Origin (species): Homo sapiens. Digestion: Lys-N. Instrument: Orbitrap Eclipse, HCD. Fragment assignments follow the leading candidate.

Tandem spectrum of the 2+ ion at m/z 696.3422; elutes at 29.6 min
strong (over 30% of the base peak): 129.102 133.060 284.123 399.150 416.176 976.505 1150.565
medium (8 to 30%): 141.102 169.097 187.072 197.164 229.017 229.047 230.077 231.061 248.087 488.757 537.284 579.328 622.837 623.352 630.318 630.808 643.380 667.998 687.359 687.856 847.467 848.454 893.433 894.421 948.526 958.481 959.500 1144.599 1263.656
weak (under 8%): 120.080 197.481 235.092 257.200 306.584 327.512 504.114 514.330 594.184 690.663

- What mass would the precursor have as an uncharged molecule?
  It comes to 1390.670 Da, via (m/z − 1.00728) × 2.

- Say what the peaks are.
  {"imm F": 120.080, "y(1)": 133.060, "PA-CO internal": 141.102, "PA internal": 169.097, "EG internal": 187.072, "y(2)-H2O": 230.077, "y(2)-NH3": 231.061, "y(2)": 248.087, "b(2)": 257.200, "PAD internal": 284.123, "y(4)-NH3": 399.150, "y(4)": 416.176, "b(9)++": 488.757, "b(5)": 514.330, "b(10)++": 537.284, "b(12)++": 630.318, "b(6)": 643.380, "b(8)": 847.467, "b(9)-H2O": 958.481, "b(9)": 976.505, "b(11)": 1144.599}

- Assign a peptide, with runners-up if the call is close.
  KKGTVEGFEPADN
Estimated probability: 0.99

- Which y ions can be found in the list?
  y1, y2 and y4.

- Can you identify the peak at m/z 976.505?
  That's b(9) at m/z 976.505, in other words the first 9 residues (KKGTVEGFE), charge 1+.

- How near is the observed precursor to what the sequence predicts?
  Theoretical m/z 696.3437; mass error -2.2 ppm.